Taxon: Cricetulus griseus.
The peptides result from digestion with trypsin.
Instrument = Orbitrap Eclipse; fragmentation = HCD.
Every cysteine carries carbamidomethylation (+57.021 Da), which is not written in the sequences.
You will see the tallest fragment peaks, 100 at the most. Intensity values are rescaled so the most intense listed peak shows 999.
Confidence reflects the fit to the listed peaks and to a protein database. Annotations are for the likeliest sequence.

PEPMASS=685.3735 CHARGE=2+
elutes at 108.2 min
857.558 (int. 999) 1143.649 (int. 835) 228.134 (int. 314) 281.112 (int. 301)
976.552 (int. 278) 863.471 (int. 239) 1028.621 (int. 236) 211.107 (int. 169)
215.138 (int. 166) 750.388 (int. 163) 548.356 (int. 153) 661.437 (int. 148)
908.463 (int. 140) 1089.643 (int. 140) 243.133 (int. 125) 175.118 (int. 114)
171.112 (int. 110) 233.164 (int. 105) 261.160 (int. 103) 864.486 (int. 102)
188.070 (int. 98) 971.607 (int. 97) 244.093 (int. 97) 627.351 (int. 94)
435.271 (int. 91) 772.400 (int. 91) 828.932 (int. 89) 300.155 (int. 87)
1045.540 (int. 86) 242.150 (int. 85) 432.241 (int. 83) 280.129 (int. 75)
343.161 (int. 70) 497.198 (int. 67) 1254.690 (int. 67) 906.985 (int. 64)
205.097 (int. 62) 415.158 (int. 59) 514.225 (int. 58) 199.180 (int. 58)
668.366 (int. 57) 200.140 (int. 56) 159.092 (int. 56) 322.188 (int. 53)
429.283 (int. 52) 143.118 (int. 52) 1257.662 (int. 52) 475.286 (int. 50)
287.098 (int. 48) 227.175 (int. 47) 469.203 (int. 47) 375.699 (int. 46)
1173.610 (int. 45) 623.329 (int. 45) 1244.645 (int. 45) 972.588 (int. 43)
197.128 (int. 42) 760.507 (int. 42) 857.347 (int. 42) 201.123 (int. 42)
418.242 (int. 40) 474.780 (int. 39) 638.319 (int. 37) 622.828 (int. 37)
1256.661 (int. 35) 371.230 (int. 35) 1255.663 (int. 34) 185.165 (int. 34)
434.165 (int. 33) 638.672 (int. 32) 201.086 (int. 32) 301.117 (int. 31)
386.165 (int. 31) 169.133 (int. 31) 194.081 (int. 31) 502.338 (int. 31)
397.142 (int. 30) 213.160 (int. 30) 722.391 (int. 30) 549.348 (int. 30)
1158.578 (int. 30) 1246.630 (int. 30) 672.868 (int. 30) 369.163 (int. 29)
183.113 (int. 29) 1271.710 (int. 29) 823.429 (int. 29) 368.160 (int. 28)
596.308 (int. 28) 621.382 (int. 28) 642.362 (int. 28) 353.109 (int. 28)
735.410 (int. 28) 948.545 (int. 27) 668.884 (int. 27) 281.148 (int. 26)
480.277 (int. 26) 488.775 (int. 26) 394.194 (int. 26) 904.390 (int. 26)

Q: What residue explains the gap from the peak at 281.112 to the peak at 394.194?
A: Subtraction gives 113.082, which matches the residue mass of leucine or isoleucine (L/I) (113.084).

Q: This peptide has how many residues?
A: Length: 13 residues.

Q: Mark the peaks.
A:
| m/z | ion |
|---|---|
| 281.112 | y(2) |
| 976.552 | b(10) |
| 863.471 | b(9) |
| 750.388 | b(8) |
| 1089.643 | b(11) |
| 171.112 | b(2) |
| 242.150 | b(3) |
| 432.241 | b(9)(2+) |
| 143.118 | a(2) |
| 1257.662 | y(12) M+1 |
| 375.699 | b(8)(2+) |
| 1256.661 | y(12) |
| 722.391 | a(8) |
| 596.308 | b(7)-NH3 |
| 480.277 | b(10)-NH3(2+) |
| 488.775 | b(10)(2+) |
| 394.194 | y(3) |

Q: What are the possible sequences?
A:
1. LGANSGLHIIIFD (confidence 0.99)

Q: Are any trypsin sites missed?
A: No missed cleavages.

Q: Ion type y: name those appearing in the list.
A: y2, y3 and y12.

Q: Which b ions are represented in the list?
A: b2, b3, b8, b9, b10 and b11.